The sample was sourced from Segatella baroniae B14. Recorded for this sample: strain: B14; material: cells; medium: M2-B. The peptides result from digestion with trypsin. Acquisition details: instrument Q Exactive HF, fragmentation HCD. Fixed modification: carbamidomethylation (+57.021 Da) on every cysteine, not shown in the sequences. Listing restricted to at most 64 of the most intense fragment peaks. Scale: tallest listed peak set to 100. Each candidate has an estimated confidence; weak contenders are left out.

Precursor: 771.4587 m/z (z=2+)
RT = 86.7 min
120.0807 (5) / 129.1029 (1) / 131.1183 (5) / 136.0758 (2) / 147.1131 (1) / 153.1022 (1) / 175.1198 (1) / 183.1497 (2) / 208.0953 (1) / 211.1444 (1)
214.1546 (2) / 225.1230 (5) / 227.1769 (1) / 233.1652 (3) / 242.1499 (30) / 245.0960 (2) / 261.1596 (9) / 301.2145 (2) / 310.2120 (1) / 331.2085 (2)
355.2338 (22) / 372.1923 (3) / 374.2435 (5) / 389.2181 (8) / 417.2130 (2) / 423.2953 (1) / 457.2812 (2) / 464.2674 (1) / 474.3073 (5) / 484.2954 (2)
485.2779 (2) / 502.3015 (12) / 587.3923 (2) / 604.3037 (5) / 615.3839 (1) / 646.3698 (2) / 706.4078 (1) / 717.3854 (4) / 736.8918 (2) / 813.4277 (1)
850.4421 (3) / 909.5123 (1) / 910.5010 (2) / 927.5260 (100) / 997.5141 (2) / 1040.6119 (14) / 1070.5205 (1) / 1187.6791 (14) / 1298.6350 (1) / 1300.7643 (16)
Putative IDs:
1. IQLFIPILGSEVGR (confidence 0.99)
Modifications: none | Calculated mass: 1540.8977 Da | Mass error: +3.3 ppm | Explained intensity: 88% | Cleavages seen: 8 of 13 | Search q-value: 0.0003 | Organism: Segatella baroniae | Observed mass: 1540.903 Da
Annotated peaks:
120.0807 (5) <F immonium> / 129.1029 (1) <?> / 131.1183 (5) <?> / 136.0758 (2) <?> / 147.1131 (1) <?> / 153.1022 (1) <?> / 175.1198 (1) <y1> / 183.1497 (2) <int IP-CO> / 208.0953 (1) <?> / 211.1444 (1) <int IP>
214.1546 (2) <a2> / 225.1230 (5) <b2-NH3> / 227.1769 (1) <int IL> / 233.1652 (3) <int LF-CO> / 242.1499 (30) <b2> / 245.0960 (2) <?> / 261.1596 (9) <int LF> / 301.2145 (2) <?> / 310.2120 (1) <?> / 331.2085 (2) <y3>
355.2338 (22) <b3> / 372.1923 (3) <?> / 374.2435 (5) <int LFI> / 389.2181 (8) <int QLF> / 417.2130 (2) <?> / 423.2953 (1) <?> / 457.2812 (2) <?> / 464.2674 (1) <y9^2> / 474.3073 (5) <a4> / 484.2954 (2) <b4-H2O>
485.2779 (2) <b4-NH3> / 502.3015 (12) <b4> / 587.3923 (2) <a5> / 604.3037 (5) <y6> / 615.3839 (1) <b5> / 646.3698 (2) <?> / 706.4078 (1) <y13-NH3^2> / 717.3854 (4) <y7> / 736.8918 (2) <?> / 813.4277 (1) <?>
850.4421 (3) <?> / 909.5123 (1) <y9-H2O> / 910.5010 (2) <y9-NH3> / 927.5260 (100) <y9> / 997.5141 (2) <?> / 1040.6119 (14) <y10> / 1070.5205 (1) <?> / 1187.6791 (14) <y11> / 1298.6350 (1) <?> / 1300.7643 (16) <y12>